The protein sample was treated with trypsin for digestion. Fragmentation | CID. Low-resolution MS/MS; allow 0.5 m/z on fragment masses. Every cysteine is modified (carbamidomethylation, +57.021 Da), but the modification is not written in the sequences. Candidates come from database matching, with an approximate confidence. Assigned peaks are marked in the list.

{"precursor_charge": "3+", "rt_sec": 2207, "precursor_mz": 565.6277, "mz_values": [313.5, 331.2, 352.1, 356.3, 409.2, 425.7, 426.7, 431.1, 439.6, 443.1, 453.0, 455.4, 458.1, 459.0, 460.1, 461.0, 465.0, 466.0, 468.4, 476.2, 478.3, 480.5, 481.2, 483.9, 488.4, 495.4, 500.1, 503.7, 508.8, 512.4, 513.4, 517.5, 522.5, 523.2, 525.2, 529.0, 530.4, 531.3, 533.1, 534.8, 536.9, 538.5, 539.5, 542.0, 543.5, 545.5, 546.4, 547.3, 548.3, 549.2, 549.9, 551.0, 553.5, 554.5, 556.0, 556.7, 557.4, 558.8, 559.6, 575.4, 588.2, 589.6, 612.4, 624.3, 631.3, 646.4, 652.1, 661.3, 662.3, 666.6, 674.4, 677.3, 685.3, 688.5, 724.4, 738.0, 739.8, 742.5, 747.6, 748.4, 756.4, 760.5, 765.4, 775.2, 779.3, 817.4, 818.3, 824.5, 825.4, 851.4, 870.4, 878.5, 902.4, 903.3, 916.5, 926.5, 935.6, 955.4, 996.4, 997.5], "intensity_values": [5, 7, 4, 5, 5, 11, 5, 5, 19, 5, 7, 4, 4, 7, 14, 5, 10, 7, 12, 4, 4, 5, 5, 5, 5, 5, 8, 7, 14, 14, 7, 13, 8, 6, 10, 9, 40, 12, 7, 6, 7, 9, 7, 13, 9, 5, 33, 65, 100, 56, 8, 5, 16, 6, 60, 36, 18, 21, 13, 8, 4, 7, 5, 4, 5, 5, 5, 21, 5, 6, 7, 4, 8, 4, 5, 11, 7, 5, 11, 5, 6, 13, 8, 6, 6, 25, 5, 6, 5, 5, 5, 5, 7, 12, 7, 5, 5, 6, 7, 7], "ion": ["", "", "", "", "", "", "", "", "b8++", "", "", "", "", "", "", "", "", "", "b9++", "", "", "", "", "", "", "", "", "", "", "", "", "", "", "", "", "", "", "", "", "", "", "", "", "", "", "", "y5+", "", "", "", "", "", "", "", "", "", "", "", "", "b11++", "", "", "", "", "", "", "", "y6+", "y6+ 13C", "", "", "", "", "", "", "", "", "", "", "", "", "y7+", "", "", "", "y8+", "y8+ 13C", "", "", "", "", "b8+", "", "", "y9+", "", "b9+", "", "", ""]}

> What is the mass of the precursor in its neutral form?
Taking the proton mass 1.00728 off the m/z and then multiplying by 3 gives 1693.861 Da.

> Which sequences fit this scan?
1. LGEHLTQVGVDPSTNK (confidence 0.99)

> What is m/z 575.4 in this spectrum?
m/z 575.4, ion b11++, the first 11 residues (LGEHLTQVGVD), charge 2+.

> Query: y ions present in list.
y5, y6, y7, y8 and y9.

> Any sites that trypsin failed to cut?
No missed sites.

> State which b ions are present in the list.
b8, b9 and b11.